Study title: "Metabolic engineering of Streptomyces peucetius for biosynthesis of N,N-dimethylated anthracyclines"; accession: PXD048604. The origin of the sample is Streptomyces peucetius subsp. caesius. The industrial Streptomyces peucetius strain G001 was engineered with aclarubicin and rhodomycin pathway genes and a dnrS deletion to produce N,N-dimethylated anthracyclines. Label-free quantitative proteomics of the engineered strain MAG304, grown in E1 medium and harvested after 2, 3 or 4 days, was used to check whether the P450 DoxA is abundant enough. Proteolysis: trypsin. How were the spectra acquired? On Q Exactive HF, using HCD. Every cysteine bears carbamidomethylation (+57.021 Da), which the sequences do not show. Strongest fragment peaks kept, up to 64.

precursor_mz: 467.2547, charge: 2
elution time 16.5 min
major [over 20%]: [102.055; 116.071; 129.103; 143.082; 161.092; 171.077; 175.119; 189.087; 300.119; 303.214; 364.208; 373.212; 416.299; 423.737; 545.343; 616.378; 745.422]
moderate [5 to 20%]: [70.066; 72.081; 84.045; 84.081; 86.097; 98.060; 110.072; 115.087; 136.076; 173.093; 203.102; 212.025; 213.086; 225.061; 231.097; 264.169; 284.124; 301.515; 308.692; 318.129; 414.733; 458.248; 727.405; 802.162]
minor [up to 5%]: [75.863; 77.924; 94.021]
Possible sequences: {"STEAELKR": "almost certain, 99%"}
Mass error: +2.3 ppm
Explained intensity: 76%
Bond coverage: 7 of 7
Protein match: Transaldolase (tal, A0ABY6I3E7)
Protein positions: 359-366
Protein's organism: Streptomyces peucetius
Order not fixed by the main ion series: none
Fragment assignments: 84.045 is immonium E-H2O; 84.081 is immonium K-NH3; 86.097 is immonium L/I; 102.055 is immonium E; 161.092 is a(2); 171.077 is b(2)-H2O; 175.119 is y(1); 189.087 is b(2); 203.102 is TE-CO internal; 213.086 is TE-H2O internal; 231.097 is TE internal; 264.169 is y(4)-H2O 2+; 300.119 is b(3)-H2O; 303.214 is y(2); 308.692 is y(5) 2+; 318.129 is b(3); 364.208 is y(6)-H2O 2+; 373.212 is y(6) 2+; 414.733 is y(7)-H2O 2+; 416.299 is y(3); 423.737 is y(7) 2+; 458.248 is precursor-H2O 2+; 545.343 is y(4); 616.378 is y(5); 727.405 is y(6)-H2O; 745.422 is y(6)